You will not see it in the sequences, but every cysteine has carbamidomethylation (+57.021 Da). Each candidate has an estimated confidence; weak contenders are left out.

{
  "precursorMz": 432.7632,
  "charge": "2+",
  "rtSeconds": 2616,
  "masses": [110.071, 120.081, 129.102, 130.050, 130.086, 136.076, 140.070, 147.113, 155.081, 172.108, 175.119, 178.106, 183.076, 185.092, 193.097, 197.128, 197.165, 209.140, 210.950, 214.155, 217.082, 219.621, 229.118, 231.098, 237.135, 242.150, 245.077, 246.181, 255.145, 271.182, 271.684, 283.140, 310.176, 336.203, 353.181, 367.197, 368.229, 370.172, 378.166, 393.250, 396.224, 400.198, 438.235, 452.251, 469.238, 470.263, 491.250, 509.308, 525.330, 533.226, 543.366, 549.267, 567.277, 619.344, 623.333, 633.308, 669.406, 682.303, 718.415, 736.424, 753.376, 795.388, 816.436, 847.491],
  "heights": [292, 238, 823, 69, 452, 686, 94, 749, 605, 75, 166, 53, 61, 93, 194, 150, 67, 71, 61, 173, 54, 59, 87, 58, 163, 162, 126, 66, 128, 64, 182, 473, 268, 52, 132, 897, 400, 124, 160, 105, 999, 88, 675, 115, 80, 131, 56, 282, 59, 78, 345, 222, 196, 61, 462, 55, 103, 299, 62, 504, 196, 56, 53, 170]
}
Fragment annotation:
147.113	y1 +K
246.181	y2 +V
393.250	y3 +F
736.424	y6 +LTE
619.344	b5
310.176	b5++
718.415	b6 +V
129.102	y1-H2O
130.086	y1-NH3
378.166	internal TEF
491.250	internal LTEF
120.081	Imm-F
Top hit: KLTEFVK
ID confidence: 0.98
Bond coverage: 4 of 6; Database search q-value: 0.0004

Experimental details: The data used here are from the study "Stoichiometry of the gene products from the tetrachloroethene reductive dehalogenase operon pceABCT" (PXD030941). Digestion protease: trypsin. MS/MS acquired on Orbitrap Exploris 480.